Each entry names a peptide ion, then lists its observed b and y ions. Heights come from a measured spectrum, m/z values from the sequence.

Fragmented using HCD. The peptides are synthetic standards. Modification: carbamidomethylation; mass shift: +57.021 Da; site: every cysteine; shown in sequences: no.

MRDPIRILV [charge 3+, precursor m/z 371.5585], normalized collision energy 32
882.498 1 <b7>
710.492 2 <y6>
613.440 3 <y5>
613.313 8 <b5>
500.355 20 <y4>
500.229 9 <b4>
498.295 10 <b8²⁺>
441.753 21 <b7²⁺>
403.176 32 <b3>
385.211 100 <b6²⁺>
288.149 3 <b2>
231.170 2 <y2>
202.092 3 <b3²⁺>
118.086 18 <y1>

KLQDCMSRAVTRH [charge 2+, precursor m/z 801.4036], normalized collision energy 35
723.869 87 <b12²⁺>
616.785 7 <y10²⁺>
583.331 7 <y5>
559.271 80 <y9²⁺>
485.272 18 <b4>
413.226 11 <y3>
370.245 7 <b3>
312.178 7 <y2>
242.186 7 <b2>
156.077 100 <y1>

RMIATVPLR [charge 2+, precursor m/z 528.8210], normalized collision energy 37
900.534 34 <y8>
882.523 20 <b8>
769.493 30 <y7>
672.386 59 <b6>
656.409 25 <y6>
585.372 11 <y5>
573.318 24 <b5>
484.324 6 <y4>
472.270 4 <b4>
401.233 3 <b3>
385.256 16 <y3>
385.250 16 <y7²⁺>
336.697 1 <b6²⁺>
288.203 2 <y2>
288.149 4 <b2>
287.163 1 <b5²⁺>
175.119 100 <y1>

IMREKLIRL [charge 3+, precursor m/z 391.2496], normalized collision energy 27
771.509 1 <y6>
658.370 7 <b5>
642.466 1 <y5>
529.829 100 <y8²⁺>
520.823 1 <b8²⁺>
514.371 11 <y4>
464.309 11 <y7²⁺>
401.287 15 <y3>
401.233 1 <b3>
386.231 4 <b6²⁺>
329.689 1 <b5²⁺>
321.737 1 <y5²⁺>
288.203 4 <y2>
257.689 1 <y4²⁺>
245.132 1 <b2>
201.147 1 <y3²⁺>
132.102 1 <y1>

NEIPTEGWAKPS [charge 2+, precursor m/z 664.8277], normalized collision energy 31
1085.563 7 <y10>
998.458 1 <b9>
972.479 89 <y9>
927.421 1 <b8>
875.426 5 <y8>
774.378 4 <y7>
684.320 1 <b6>
645.336 6 <y6>
588.314 2 <y5>
486.743 16 <y9²⁺>
438.217 1 <y8²⁺>
402.235 3 <y4>
357.177 43 <b3>
331.198 7 <y3>
244.093 100 <b2>
203.103 23 <y2>

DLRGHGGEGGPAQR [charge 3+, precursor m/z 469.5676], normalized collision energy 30
936.428 8 <b10>
828.396 26 <y9>
822.385 8 <b8>
771.374 8 <y8>
585.310 100 <y6>
579.300 22 <b5>
528.289 24 <y5>
471.267 34 <y4>
468.718 28 <b10²⁺>
440.207 12 <b9²⁺>
411.696 32 <b8²⁺>
374.215 8 <y3>
347.175 37 <b7²⁺>
318.664 11 <b6²⁺>
290.154 28 <b5²⁺>
236.137 46 <y4²⁺>
175.119 36 <y1>